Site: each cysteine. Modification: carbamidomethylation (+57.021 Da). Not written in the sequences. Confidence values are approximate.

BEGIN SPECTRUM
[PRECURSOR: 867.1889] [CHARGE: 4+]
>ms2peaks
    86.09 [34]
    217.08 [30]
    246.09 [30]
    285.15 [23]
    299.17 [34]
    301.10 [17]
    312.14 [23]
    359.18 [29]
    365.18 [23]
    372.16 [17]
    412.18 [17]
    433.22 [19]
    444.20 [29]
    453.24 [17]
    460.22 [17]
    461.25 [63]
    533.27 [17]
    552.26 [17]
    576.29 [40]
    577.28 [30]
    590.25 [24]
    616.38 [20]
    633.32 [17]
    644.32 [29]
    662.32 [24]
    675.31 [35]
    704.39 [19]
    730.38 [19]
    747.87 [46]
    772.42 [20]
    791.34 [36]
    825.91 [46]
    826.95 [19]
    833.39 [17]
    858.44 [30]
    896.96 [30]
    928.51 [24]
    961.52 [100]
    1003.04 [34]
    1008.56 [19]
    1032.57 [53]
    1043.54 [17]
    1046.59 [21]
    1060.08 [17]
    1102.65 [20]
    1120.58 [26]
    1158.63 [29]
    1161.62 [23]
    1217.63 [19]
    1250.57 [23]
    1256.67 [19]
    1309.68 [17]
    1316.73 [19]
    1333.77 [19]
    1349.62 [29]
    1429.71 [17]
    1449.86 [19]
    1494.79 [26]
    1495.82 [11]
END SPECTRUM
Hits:
- NMITGTSQADCAVLIVAAGVGEFEAGISKNGQTR - 60%
Measured neutral mass: 3464.726 Da
Fragment matches: 86.09: immonium L/I, 246.09: b2, 359.18: b3, 460.22: b4, 461.25: y4, 772.42: y7-18, 833.39: b8

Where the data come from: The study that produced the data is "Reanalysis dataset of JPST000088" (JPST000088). Sample origin: Homo sapiens. Human dermal fibroblast proteome digested, analysed without prefractionation on a two-meter-long monolithic silica C18 capillary column coupled to a TripleTOF 5600; searched with ProteinPilot, X!Tandem and Comet at 1% FDR. The peptides come from proteins digested with trypsin. The experiment used TripleTOF 5600 as its mass spectrometer.